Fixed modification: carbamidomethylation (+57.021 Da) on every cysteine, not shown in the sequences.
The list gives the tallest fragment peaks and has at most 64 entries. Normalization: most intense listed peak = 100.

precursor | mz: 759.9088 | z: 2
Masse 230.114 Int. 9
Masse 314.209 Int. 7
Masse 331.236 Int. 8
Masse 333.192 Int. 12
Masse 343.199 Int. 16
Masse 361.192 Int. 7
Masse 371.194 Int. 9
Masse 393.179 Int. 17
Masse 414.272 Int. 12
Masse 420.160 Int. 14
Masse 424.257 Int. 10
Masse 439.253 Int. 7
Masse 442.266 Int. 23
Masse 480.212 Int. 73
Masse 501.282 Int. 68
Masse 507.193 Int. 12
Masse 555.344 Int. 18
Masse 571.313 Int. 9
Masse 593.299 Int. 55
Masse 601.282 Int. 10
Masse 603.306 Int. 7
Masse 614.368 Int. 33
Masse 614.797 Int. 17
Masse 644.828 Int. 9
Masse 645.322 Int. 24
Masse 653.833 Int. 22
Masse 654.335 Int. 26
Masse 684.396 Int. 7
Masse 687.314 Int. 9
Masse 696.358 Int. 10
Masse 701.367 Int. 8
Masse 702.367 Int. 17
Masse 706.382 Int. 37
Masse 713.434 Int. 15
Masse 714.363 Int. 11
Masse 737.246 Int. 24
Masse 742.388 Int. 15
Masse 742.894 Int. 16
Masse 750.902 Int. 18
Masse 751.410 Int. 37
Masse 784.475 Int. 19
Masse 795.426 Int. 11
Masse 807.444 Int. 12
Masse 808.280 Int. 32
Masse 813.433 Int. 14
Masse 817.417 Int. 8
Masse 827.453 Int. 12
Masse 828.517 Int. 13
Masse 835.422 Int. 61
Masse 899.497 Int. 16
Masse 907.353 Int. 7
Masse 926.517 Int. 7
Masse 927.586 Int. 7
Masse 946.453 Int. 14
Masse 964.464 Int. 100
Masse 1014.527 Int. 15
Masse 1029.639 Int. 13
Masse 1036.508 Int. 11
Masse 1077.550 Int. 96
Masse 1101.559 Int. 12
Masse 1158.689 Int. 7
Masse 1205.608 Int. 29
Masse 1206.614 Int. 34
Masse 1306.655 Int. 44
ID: VLTQLEELLSDMK - 0.99
Mods: none
Elemental formula: C66H115N15O23S
Monoisotopic mass: 1517.8011 Da
Precursor mass error: +1.3 ppm
Share of listed intensity explained: 61%
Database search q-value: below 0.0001
Order not fixed by the main ion series: V1-L2, D11-K13
Assigned peaks:
Masse 230.114 Int. 9 [internal-TQ]
Masse 314.209 Int. 7 [b3]
Masse 331.236 Int. 8 [n/a]
Masse 333.192 Int. 12 [n/a]
Masse 343.199 Int. 16 [internal-LTQ]
Masse 361.192 Int. 7 [n/a]
Masse 371.194 Int. 9 [internal-QLE]
Masse 393.179 Int. 17 [y3]
Masse 414.272 Int. 12 [a4]
Masse 420.160 Int. 14 [n/a]
Masse 424.257 Int. 10 [b4-H2O]
Masse 439.253 Int. 7 [n/a]
Masse 442.266 Int. 23 [b4]
Masse 480.212 Int. 73 [y4]
Masse 501.282 Int. 68 [n/a]
Masse 507.193 Int. 12 [n/a]
Masse 555.344 Int. 18 [b5]
Masse 571.313 Int. 9 [n/a]
Masse 593.299 Int. 55 [y5]
Masse 601.282 Int. 10 [n/a]
Masse 603.306 Int. 7 [y10^2]
Masse 614.368 Int. 33 [n/a]
Masse 614.797 Int. 17 [n/a]
Masse 644.828 Int. 9 [y11-H2O^2]
Masse 645.322 Int. 24 [y11-NH3^2]
Masse 653.833 Int. 22 [y11^2]
Masse 654.335 Int. 26 [y11^2 M+1]
Masse 684.396 Int. 7 [b6]
Masse 687.314 Int. 9 [n/a]
Masse 696.358 Int. 10 [n/a]
Masse 701.367 Int. 8 [y12-H2O^2]
Masse 702.367 Int. 17 [n/a]
Masse 706.382 Int. 37 [y6]
Masse 713.434 Int. 15 [n/a]
Masse 714.363 Int. 11 [n/a]
Masse 737.246 Int. 24 [n/a]
Masse 742.388 Int. 15 [n/a]
Masse 742.894 Int. 16 [n/a]
Masse 750.902 Int. 18 [parent-H2O^2]
Masse 751.410 Int. 37 [n/a]
Masse 784.475 Int. 19 [n/a]
Masse 795.426 Int. 11 [b7-H2O]
Masse 807.444 Int. 12 [n/a]
Masse 808.280 Int. 32 [n/a]
Masse 813.433 Int. 14 [b7]
Masse 817.417 Int. 8 [y7-H2O]
Masse 827.453 Int. 12 [n/a]
Masse 828.517 Int. 13 [n/a]
Masse 835.422 Int. 61 [y7]
Masse 899.497 Int. 16 [n/a]
Masse 907.353 Int. 7 [n/a]
Masse 926.517 Int. 7 [b8]
Masse 927.586 Int. 7 [n/a]
Masse 946.453 Int. 14 [y8-H2O]
Masse 964.464 Int. 100 [y8]
Masse 1014.527 Int. 15 [n/a]
Masse 1029.639 Int. 13 [n/a]
Masse 1036.508 Int. 11 [n/a]
Masse 1077.550 Int. 96 [y9]
Masse 1101.559 Int. 12 [n/a]
Masse 1158.689 Int. 7 [n/a]
Masse 1205.608 Int. 29 [y10]
Masse 1206.614 Int. 34 [y10 M+1]
Masse 1306.655 Int. 44 [y11]

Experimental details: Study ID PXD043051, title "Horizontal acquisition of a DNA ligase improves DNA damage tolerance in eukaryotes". The biological material was derived from Adineta vaga. Sample conditions: material: whole animal soluble protein extract. Proteolytic enzyme: trypsin. Instrument | timsTOF Pro.